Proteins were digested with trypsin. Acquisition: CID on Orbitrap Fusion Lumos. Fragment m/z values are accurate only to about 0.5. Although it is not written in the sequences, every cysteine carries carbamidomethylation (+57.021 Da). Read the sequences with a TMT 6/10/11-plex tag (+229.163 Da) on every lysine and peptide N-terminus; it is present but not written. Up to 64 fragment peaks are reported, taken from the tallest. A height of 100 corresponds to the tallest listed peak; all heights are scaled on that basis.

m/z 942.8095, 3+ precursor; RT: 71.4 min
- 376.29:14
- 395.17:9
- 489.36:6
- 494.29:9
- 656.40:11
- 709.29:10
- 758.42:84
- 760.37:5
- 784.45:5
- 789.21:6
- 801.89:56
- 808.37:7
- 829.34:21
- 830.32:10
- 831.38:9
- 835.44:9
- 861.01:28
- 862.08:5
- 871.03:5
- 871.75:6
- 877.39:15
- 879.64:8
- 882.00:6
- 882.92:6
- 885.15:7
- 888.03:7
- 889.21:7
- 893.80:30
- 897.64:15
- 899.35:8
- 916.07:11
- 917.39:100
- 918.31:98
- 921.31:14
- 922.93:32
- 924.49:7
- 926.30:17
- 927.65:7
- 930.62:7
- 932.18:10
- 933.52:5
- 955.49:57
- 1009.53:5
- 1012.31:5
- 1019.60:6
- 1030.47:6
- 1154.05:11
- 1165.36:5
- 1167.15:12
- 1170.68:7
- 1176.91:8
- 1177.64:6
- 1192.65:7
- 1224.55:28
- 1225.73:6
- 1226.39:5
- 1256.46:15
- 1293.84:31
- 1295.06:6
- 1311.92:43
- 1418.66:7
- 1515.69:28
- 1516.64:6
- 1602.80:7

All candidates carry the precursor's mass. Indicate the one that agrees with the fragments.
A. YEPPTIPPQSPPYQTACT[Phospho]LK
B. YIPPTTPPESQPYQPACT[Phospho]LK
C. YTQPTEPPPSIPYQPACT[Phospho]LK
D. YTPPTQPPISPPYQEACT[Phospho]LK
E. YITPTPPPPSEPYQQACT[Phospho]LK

Result: D, YTPPTQPPISPPYQEACT[Phospho]LK. b and y ions matched: 5 for A, 5 for B, 5 for C, 17 for D and 4 for E.

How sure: 98%
Explained peaks:
m/z 917.39: b6
m/z 758.42: y10^2
m/z 955.49: y14^2
m/z 801.89: y11^2
m/z 1311.92: b10
m/z 1515.69: y10
m/z 1224.55: b9
m/z 376.29: y1
m/z 1167.15: y18^2
m/z 656.40: b10^2
m/z 709.29: y10-H3PO4^2
m/z 395.17: b5^2
m/z 835.44: b13^2
m/z 494.29: b2
m/z 1176.91: b19-H3PO4^2
m/z 1418.66: y9
m/z 1602.80: y11
m/z 1030.47: y6
m/z 1019.60: y15^2
m/z 1225.73: b9+i
m/z 1516.64: y10+i
m/z 489.36: y2
m/z 1226.39: b19^2